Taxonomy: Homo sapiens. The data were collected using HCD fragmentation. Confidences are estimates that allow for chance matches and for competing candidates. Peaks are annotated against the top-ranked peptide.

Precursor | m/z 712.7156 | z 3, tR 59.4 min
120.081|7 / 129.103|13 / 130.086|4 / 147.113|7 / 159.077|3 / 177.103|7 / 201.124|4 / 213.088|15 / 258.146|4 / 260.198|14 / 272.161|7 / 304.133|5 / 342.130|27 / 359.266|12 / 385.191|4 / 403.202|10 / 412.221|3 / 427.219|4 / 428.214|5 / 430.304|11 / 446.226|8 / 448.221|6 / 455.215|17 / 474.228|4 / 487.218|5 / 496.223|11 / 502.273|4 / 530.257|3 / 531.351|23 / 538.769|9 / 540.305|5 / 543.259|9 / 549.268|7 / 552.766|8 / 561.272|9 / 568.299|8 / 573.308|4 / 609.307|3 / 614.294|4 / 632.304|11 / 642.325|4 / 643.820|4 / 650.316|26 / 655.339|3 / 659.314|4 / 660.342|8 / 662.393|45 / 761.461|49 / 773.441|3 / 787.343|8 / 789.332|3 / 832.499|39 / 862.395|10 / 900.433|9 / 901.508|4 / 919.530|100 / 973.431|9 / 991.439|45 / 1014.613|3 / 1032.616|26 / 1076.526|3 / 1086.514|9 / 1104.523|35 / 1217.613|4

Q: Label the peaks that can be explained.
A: 147.11 (y1) | 260.20 (y2) | 359.27 (y3) | 430.30 (y4) | 531.35 (y5) | 662.39 (y6) | 761.46 (y7) | 832.50 (y8) | 919.53 (y9) | 1032.62 (y10) | 448.22 (b4) | 549.27 (b5) | 650.32 (b6) | 862.40 (b8) | 991.44 (b9) | 496.22 (b9++) | 1104.52 (b10) | 552.77 (b10++) | 1217.61 (b11) | 609.31 (b11++) | 129.10 (y1-H2O) | 130.09 (y1-NH3) | 1014.61 (y10-H2O) | 632.30 (b6-H2O) | 973.43 (b9-H2O) | 487.22 (b9-H2O++) | 1086.51 (b10-H2O) | 643.82 (b12-H2O++) | 177.10 (a2) | 1076.53 (a10) | 159.08 (internal SA) | 201.12 (internal LS) | 213.09 (internal PD) | 258.15 (internal SAV) | 272.16 (internal LSA) | 304.13 (internal MTA) | 342.13 (internal PDE) | 403.20 (internal AVMT) | 446.23 (internal KDTT) | 455.22 (internal PDEL) | 568.30 (internal PDELL) | 120.08 (Imm-F)

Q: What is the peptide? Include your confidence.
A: GFKDTTPDELLSAVMTAVLK
ID confidence: near certain, 99%

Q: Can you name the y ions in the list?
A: y1, y2, y3, y4, y5, y6, y7, y8, y9 and y10.

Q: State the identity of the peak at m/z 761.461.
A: The ion y7 gives the peak at m/z 761.461; it corresponds to the last 7 residues (VMTAVLK), charge 1+.